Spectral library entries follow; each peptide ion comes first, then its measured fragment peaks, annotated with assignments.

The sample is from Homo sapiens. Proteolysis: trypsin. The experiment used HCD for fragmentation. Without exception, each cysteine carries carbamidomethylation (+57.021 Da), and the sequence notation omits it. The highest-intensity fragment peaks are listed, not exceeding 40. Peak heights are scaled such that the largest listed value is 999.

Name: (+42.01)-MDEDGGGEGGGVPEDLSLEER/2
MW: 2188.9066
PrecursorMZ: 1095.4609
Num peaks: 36
111.044 13
129.568 14
174.058 25 b1
175.119 34 y1
245.078 25 int DE
298.128 22
304.161 127 y2
368.694 22
417.130 24
433.204 93 y3
438.859 28
474.153 30
475.146 23
546.288 51 y4
590.172 36 b5
629.183 29 b6-H2O
633.314 159 y5
642.201 49
647.199 108 b6
660.206 44
686.206 28 b7-H2O
704.220 87 b7
746.403 95 y6
815.247 50 b8-H2O
833.263 113 b8
861.440 88 y7
872.273 32 b9-H2O
929.298 38 b10-H2O
986.318 33 b11-H2O
1004.332 109 b11
1085.398 36 b12-H2O
1087.526 999 y9
1357.649 40 y13
1667.710 36
2106.179 45
2124.227 31
Estimated confidence: 0.99

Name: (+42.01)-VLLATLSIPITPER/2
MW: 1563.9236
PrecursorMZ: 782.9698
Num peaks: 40
120.081 140
129.102 27
133.086 104
136.075 119
175.119 37 y1
199.181 31
204.135 30
213.992 74
227.176 33 a2
242.150 41
255.170 270 b2
256.999 28
266.996 25
268.166 37
275.007 25
291.166 34
297.119 24
340.259 28 a3
368.255 395 b3
381.252 27
401.214 161 y3
404.250 33
428.214 33
439.294 213 b4
502.264 86 y4
522.329 384 b5-H2O
540.338 145 b5
551.320 25
635.416 271 b6-H2O
704.427 33
712.399 999 y6
722.442 149 b7-H2O
747.391 36
752.430 25
765.431 34
818.425 39
825.484 118 y7
912.517 206 y8
981.491 81
1126.639 26 y10
Estimated confidence: 0.99